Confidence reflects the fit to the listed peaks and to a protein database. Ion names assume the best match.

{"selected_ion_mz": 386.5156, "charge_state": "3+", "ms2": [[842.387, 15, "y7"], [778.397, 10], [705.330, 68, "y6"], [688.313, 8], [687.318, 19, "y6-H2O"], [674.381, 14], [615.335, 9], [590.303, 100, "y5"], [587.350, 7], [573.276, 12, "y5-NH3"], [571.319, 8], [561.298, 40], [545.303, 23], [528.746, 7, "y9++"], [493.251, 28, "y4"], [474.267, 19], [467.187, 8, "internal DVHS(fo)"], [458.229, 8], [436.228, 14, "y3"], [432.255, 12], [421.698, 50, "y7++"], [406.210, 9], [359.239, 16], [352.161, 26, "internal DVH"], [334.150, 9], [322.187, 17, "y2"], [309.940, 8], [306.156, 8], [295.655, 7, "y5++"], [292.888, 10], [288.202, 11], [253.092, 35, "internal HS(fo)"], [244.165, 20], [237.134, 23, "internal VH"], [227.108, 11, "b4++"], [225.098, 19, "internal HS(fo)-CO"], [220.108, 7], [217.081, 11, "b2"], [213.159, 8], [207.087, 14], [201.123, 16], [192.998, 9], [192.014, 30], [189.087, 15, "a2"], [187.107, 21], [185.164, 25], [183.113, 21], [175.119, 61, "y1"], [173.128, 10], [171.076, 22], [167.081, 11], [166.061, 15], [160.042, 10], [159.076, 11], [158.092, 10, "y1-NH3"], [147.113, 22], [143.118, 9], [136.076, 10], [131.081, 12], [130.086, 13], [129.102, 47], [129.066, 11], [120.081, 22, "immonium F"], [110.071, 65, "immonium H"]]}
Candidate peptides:
1) TDVHS(fo)PGNFR - 0.90
Modified residues: formylation on S5
Elemental formula: C49H72N16O17
Theoretical neutral mass: 1156.5261 Da
Bond coverage: 9 of 9
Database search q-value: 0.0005
From protein: Neprilysin (MME, P08473)
Position in protein: 709-718
Observed mass: 1156.525 Da

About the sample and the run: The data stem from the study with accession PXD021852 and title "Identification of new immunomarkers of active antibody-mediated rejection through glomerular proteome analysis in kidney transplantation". The biological material was derived from Homo sapiens. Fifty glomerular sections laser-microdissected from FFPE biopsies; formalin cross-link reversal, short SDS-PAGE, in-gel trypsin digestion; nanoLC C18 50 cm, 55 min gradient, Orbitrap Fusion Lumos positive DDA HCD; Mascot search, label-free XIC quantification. Experimental condition: material: laser-microdissected glomeruli from FFPE kidney allograft biopsy. Protein digestion was performed with trypsin. Mass spectrometer used: Orbitrap Fusion Lumos.